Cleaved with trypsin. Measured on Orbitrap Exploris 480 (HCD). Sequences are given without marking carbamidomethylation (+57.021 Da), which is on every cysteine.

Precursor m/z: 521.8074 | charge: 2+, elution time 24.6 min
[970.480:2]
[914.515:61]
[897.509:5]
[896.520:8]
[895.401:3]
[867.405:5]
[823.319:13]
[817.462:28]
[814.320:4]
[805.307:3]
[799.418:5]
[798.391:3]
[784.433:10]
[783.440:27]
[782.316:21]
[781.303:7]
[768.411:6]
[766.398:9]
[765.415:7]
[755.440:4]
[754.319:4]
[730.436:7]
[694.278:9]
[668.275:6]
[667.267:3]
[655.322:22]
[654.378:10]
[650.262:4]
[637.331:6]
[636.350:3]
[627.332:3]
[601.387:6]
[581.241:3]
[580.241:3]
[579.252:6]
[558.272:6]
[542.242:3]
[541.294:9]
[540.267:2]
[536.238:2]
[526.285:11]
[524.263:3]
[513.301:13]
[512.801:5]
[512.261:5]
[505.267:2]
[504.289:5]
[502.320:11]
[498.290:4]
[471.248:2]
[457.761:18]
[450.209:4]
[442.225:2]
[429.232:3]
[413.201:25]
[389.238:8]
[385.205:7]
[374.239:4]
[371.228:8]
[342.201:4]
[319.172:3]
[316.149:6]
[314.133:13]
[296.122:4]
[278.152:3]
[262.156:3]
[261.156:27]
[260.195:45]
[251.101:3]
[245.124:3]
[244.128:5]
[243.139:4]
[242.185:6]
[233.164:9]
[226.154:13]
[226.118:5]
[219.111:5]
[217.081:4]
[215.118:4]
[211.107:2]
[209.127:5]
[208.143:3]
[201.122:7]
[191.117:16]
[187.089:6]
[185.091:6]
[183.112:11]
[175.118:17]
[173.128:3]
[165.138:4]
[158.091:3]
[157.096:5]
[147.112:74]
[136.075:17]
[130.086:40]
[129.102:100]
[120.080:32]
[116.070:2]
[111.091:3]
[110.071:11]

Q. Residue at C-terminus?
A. Lysine, K.

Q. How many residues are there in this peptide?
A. 9 residues.

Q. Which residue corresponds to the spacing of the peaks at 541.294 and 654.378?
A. Here the gap is 113.084, a match for leucine or isoleucine (L/I) with its residue mass of 113.084.

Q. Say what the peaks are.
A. 129.10 is y(1)-H2O; 130.09 is y(1)-NH3; 147.11 is y(1); 157.10 is PS-CO internal; 185.09 is PS internal; 208.14 is b(2)-H2O; 209.13 is b(2)-NH3; 217.08 is SE internal; 226.15 is b(2); 242.19 is y(2)-H2O; 260.20 is y(2); 296.12 is PSE-H2O internal; 314.13 is PSE internal; 316.15 is SEV internal; 342.20 is EVI internal; 371.23 is y(3)-H2O; 389.24 is y(3); 413.20 is PSEV internal; 429.23 is SEVI internal; 442.23 is b(4); 457.76 is y(8) 2+; 502.32 is y(4); 512.80 is precursor-H2O 2+; 513.30 is a(5); 526.29 is PSEVI internal; 541.29 is b(5); 601.39 is y(5); 654.38 is b(6); 655.32 is PSEVIE internal; 730.44 is y(6); 765.42 is b(7)-H2O; 766.40 is b(7)-NH3; 817.46 is y(7); 914.52 is y(8)

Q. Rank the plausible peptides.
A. KPSEVIEIK (prob. 99%)

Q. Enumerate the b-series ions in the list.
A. b2, b4, b5 and b6.

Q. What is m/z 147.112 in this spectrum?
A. m/z 147.112 is y(1): the last residue (K), charge 1+.